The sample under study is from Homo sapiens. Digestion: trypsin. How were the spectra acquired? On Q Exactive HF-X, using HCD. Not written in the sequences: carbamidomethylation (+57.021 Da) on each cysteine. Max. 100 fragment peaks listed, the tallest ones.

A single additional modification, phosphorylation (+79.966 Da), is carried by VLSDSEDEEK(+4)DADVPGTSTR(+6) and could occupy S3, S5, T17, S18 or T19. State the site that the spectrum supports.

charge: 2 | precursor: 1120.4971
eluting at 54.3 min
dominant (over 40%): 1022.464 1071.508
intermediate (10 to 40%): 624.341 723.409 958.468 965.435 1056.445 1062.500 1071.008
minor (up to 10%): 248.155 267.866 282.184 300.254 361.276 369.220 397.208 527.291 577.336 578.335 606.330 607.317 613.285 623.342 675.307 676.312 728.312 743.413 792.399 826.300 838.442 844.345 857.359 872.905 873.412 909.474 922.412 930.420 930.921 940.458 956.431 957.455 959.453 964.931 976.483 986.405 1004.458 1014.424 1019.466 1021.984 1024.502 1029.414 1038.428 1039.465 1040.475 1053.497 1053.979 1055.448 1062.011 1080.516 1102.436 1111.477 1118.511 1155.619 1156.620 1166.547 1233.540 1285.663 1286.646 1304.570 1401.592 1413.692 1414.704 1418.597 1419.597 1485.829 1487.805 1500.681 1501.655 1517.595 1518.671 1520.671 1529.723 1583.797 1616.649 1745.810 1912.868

The modification is placed on S3, which gives VLS(ph)DSEDEEK(+4)DADVPGTSTR(+6). Putting the modification on S3 matches y16²⁺ at 873.412 and y16 at 1745.810; putting it on S5 does not. The signal assigned to y6 at 624.341, y7 at 723.409 and y10 at 1024.502 is compatible with S3 and not with T17. There is a fit between y6 at 624.341, y7 at 723.409 and y10 at 1024.502 and S3, and none between y6 at 624.341, y7 at 723.409 and y10 at 1024.502 and S18.

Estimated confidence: high, 99%
Fragment annotation: 282.184 = y2 | 369.220 = y3 | 527.291 = y5 | 624.341 = y6 | 723.409 = y7 | 838.442 = y8 | 909.474 = y9 | 1024.502 = y10 | 1156.620 = y11 | 1285.663 = y12 | 1414.704 = y13 | 1529.723 = y14 | 1745.810 = y16 | 873.412 = y16²⁺ | 930.921 = y17²⁺ | 1014.424 = y18²⁺ | 826.300 = b7 | 1517.595 = b13 | 1616.649 = b14 | 857.359 = b15²⁺ | 606.330 = y6-H2O | 607.317 = y6-NH3 | 922.412 = y17-NH3²⁺ | 965.435 = y18-H3PO4²⁺ | 1021.984 = y19-H3PO4²⁺ | 397.208 = b4-H3PO4 | 613.285 = b6-H3PO4 | 728.312 = b7-H3PO4 | 986.405 = b9-H3PO4 | 1118.511 = b10-H3PO4 | 1233.540 = b11-H3PO4 | 1304.570 = b12-H3PO4 | 1419.597 = b13-H3PO4 | 1518.671 = b14-H3PO4 | 1071.508 = prec-H3PO4²⁺ | 1111.477 = prec-H2O²⁺ | 248.155 = internal K(+4)D